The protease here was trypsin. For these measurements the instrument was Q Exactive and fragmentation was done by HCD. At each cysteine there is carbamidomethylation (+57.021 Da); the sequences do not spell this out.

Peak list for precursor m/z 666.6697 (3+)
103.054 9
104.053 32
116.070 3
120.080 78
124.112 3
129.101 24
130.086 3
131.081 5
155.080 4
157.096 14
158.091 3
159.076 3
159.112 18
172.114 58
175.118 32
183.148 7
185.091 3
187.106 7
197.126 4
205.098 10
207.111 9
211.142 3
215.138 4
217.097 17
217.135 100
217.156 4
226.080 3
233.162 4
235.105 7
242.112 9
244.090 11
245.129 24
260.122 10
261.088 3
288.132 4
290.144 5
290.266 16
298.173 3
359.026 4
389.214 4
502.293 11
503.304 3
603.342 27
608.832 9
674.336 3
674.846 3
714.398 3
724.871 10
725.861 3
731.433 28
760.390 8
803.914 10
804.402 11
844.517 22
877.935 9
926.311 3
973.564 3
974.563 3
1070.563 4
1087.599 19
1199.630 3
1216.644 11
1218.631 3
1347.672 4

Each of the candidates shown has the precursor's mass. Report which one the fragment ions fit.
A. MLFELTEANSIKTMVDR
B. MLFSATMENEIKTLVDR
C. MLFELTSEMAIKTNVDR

The answer is B, MLFSATMENEIKTLVDR. The counts of b and y ions that match are 5 for A, 16 for B and 5 for C.

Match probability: 0.99
Interpreted peaks: 175.118: y1; 290.144: y2; 389.214: y3; 502.293: y4; 603.342: y5; 731.433: y6; 844.517: y7; 973.564: y8; 1087.599: y9; 1216.644: y10; 608.832: y10 2+; 1347.672: y11; 674.336: y11 2+; 724.871: y12 2+; 760.390: y13 2+; 803.914: y14 2+; 245.129: b2; 158.091: y1-NH3; 714.398: y6-NH3; 1070.563: y9-NH3; 1199.630: y10-NH3; 217.135: a2; 131.081: internal SA-CO; 159.076: internal SA; 197.126: internal TL-H2O; 207.111: internal FS-CO; 215.138: internal TL; 217.097: internal FS-H2O; 226.080: internal EN-H2O; 235.105: internal FS; 242.112: internal SAT-H2O; 244.090: internal EN; 260.122: internal SAT; 261.088: internal ME; 104.053: M immonium; 120.080: F immonium; 974.563: y8 M+1